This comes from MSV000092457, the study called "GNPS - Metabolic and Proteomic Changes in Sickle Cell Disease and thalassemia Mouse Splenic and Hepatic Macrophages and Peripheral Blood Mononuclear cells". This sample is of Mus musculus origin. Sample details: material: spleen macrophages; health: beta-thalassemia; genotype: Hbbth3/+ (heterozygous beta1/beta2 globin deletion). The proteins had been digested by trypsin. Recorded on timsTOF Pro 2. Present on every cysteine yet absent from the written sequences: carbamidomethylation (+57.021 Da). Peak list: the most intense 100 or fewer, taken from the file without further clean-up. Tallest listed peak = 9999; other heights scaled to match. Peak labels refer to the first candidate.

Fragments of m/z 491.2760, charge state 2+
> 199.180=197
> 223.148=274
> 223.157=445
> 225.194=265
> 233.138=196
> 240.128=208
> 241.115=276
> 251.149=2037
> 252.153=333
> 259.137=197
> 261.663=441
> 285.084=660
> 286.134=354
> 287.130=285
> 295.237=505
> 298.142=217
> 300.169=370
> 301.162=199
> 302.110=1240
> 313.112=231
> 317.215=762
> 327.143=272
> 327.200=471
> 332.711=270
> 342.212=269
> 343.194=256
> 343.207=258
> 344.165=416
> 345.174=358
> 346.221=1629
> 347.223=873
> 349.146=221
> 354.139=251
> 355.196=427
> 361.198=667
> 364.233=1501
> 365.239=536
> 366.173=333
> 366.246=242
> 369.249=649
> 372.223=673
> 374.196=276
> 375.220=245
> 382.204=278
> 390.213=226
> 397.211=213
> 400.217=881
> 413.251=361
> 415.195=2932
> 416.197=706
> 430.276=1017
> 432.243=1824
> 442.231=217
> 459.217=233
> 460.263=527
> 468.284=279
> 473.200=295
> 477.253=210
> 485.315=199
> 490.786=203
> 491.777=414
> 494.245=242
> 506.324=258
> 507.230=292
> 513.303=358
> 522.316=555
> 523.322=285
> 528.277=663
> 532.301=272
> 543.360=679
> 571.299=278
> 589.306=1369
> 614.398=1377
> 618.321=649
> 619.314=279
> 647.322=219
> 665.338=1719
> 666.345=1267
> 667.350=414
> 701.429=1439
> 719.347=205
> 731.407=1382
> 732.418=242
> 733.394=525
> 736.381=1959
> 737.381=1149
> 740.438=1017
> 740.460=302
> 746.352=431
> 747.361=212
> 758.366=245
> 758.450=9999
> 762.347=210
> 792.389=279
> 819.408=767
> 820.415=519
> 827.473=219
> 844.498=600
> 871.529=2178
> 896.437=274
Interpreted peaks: y3 317.22; y4 432.24; y5 618.32; y6 731.41; b2 251.15; b3 364.23; b5 665.34; b2-H2O 233.14; b3-H2O 346.22; b4-H2O 532.30; b5-H2O 647.32; a2 223.16; int(LLW) 413.25; int(LWD) 415.20; int(LLWD) 528.28; b2+i 252.15; b3+i 365.24; int(LWD)+i 416.20; b5+i 666.35; b5+2i 667.35
Top candidate: HLLWDLGK, probability 99%
PTMs: none | Chemical formula: C47H72N12O11 | Bond coverage: 4 of 7 | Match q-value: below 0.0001 | Protein: Succinate dehydrogenase cytochrome b560 subunit, mitochondrial (Sdhc, Q9CZB0) | Species: Mus musculus | Order taken from the database: H1-L2, L6-K8